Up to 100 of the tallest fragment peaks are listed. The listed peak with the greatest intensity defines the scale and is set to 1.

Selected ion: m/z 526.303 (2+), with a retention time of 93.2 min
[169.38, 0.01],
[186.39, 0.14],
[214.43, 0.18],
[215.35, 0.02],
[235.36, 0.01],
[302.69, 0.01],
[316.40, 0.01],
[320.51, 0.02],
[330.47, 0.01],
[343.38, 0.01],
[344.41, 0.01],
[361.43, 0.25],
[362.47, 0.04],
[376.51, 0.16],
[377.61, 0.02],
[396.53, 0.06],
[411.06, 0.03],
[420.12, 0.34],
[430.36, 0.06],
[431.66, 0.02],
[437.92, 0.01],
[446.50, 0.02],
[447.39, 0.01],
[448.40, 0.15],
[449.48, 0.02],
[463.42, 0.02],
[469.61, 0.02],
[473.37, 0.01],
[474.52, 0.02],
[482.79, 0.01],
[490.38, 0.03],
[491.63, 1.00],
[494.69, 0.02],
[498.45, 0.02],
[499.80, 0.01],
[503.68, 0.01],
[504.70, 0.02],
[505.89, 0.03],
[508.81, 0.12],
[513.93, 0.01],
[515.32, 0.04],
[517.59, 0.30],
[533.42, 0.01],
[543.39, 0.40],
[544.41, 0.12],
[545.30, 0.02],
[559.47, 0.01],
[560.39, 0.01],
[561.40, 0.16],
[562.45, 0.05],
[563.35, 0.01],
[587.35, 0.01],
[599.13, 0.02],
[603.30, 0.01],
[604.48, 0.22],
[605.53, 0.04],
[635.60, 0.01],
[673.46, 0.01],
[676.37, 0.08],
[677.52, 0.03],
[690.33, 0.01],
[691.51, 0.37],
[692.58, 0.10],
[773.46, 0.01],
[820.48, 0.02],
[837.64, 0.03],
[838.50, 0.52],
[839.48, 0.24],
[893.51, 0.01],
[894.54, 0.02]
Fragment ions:
y1 376.51
y2 491.63
y3 604.48
y4 691.51
y5 838.50
y5++ 420.12
y6++ 469.61
b2 214.43
b3 361.43
b4 448.40
b5 561.40
b6 676.37
y2-NH3 474.52
y5-H2O++ 411.06
b4-H2O 430.36
b5-H2O 543.39
a2 186.39
parent-H2O++ 517.59
b3 iso1 362.47
y1 iso1 377.61
b4 iso1 449.48
b5 iso1 562.45
y3 iso1 605.53
b6 iso1 677.52
y4 iso1 692.58
y5 iso1 839.48
Sequence: NVFSIDK[TMT6plex]
Estimated probability: 0.99
Competing matches: nothing close
Modified residues: a TMT 6/10/11-plex tag on K7; Chemical formula: C45[13C]4H79N10[15N]O14; Calculated monoisotopic mass: 1050.5913 Da; Bond coverage: 6 of 6; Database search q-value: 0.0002; Protein: Cadherin-15 (Cdh15, P33146); Residues: 92-98; Taxon: Mus musculus; Precursor neutral mass: 1050.591 Da; Order not shown by the fragments: none

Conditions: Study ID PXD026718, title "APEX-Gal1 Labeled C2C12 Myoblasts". Species sampled: Mus musculus. Digestion of the proteins employed trypsin. Instrument and fragmentation method: Orbitrap Fusion, CID. Fragment tolerance: 0.5 m/z.